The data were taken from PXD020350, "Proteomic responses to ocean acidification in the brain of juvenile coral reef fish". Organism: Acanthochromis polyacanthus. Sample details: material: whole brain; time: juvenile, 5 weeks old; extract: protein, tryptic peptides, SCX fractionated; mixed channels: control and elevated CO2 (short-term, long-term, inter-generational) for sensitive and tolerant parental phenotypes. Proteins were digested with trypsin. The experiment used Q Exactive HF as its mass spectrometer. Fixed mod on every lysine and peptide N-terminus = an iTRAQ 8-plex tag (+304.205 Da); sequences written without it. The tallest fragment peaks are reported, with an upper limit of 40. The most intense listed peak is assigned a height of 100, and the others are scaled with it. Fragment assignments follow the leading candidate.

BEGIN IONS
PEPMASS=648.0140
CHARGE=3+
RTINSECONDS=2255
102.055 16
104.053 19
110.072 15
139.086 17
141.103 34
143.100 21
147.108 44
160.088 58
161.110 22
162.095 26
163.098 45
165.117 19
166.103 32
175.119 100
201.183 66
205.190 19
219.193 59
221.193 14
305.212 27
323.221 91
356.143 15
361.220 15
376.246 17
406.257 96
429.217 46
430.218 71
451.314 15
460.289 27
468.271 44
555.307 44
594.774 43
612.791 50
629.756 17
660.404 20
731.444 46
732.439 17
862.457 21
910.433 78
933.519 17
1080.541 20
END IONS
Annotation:
| m/z | ion |
|---|---|
| 175.119 | y1 |
| 910.433 | b5 |
| 731.444 | y7 |
| 555.307 | b2 |
| 468.271 | b1 |
| 305.212 | cleaved tag |
| 460.289 | y4 |
| 1080.541 | b7 |
| 660.404 | y6 |
| 104.053 | immonium M |
| 933.519 | y9 |
| 102.055 | immonium E |
| 356.143 | internal PEE |
Match: YSPEEVAMATVTALR, near certain
Mods: only the fixed ones | Chemical formula: C78[13C]7H140N21[15N]O27S | Theoretical neutral mass: 1941.0184 Da | Precursor mass error: +0.9 ppm | Share of listed intensity explained: 32% | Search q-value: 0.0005 | From protein: Fructose-bisphosphate aldolase (A0A3Q1EBL1) | Position in protein: 244-258 | Species: Acanthochromis polyacanthus | Neutral mass: 1941.020 Da | Order not shown by the fragments: P3-E5, T10-V11, T12-L14